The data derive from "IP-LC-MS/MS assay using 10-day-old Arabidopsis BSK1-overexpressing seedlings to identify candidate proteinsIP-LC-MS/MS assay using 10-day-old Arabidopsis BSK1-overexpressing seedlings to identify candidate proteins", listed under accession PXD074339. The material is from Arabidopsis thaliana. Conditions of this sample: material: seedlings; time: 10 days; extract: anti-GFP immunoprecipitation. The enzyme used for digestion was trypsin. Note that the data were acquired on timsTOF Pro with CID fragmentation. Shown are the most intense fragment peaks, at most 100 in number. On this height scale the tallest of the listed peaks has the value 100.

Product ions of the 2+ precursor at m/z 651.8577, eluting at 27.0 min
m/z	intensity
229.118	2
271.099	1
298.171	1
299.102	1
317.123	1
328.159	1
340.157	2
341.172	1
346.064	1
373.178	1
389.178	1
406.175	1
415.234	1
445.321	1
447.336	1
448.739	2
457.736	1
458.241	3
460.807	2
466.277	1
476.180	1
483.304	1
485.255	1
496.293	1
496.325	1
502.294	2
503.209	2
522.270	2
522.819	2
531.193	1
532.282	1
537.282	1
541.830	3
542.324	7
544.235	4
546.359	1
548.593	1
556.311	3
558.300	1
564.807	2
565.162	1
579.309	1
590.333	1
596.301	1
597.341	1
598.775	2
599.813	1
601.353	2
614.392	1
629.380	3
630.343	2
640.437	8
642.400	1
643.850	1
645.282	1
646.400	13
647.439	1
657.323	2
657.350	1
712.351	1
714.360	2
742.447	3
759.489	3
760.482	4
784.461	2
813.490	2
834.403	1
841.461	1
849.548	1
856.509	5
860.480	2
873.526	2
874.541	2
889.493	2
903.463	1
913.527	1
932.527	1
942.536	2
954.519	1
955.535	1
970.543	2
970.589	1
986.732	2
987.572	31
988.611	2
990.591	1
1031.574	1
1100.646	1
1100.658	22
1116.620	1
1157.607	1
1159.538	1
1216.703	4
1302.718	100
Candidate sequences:
1. SDIGGNITRLEK: high
PTMs: none | Monoisotopic mass: 1301.6939 Da | Matched intensity: 56% | Protein match: Glycolipid transfer protein 1 (GLTP1, O22797) | Position in protein: 51-62 | Taxon: Arabidopsis thaliana | Precursor neutral mass: 1301.701 Da | Order not shown by the fragments: S1-D2, T8-R9, L10-K12
Interpreted peaks: {"646.400": "y(5)", "759.489": "y(6)", "873.526": "y(7)", "987.572": "y(9)", "1100.646": "y(10)", "373.178": "b(4)", "544.235": "b(6)", "657.323": "b(7)", "457.736": "b(9)²⁺", "742.447": "y(6)-NH3", "856.509": "y(7)-NH3", "913.527": "y(8)-NH3", "970.543": "y(9)-NH3", "541.830": "y(10)-H2O²⁺", "542.324": "y(10)-NH3²⁺", "599.813": "y(11)-NH3²⁺", "448.739": "b(9)-H2O²⁺", "1302.718": "prec"}